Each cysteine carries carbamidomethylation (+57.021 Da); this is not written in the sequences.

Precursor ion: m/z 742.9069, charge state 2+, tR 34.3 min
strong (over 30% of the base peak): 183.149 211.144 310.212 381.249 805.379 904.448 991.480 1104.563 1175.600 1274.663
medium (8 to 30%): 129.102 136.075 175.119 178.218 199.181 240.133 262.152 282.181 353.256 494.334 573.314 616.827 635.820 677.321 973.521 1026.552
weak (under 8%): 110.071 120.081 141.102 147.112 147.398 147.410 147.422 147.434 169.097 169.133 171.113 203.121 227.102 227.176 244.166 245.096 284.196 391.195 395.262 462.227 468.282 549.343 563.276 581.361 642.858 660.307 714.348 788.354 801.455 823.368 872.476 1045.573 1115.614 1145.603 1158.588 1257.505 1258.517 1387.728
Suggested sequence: PLVALSVQNTAESR
Certainty: 0.99
Formula: C63H109N19O22 | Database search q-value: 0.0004 | Neutral mass: 1483.799 Da
Assignments: {"VA internal": 171.113, "y1": 175.119, "a2": 183.149, "b2": 211.144, "y2": 262.152, "LVA internal": 284.196, "b3": 310.212, "a4": 353.256, "b4": 381.249, "y3": 391.195, "y4": 462.227, "b5": 494.334, "y5": 563.276, "b6": 581.361, "y6": 677.321, "y7-NH3": 788.354, "y7": 805.379, "y8": 904.448, "y9": 991.480, "y10": 1104.563, "y11": 1175.600, "y12": 1274.663}

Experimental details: Sample details: run type: standard; material: synthetic tryptic peptide pool. Which instrument and fragmentation? Orbitrap Fusion ETD and HCD. The peptides are synthetic standards.